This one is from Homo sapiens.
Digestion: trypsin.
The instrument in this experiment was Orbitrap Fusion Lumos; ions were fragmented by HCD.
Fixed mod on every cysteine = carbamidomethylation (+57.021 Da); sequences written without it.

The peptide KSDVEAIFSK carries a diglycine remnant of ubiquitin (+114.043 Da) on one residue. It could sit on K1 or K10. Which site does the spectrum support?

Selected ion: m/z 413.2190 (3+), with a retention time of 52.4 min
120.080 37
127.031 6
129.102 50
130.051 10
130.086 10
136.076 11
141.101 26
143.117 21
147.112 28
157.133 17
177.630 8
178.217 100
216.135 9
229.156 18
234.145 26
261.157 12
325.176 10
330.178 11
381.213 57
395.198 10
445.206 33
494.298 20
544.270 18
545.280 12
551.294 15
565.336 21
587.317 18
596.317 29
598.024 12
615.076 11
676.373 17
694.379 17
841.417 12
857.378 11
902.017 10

Judged by y1 at 147.112, y3 at 381.213 and b3 at 445.206, the fit is to K1 and not to K10. Modification site K1, peptide K[GG]SDVEAIFSK.

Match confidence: very strong
Explained peaks:
immonium F 120.080
y1-H2O 129.102
y1-NH3 130.086
y1 147.112
y2-H2O 216.135
y2 234.145
b2 330.178
y3 381.213
b3 445.206
y4 494.298
b4 544.270
y5 565.336
y6-H2O 676.373
y6 694.379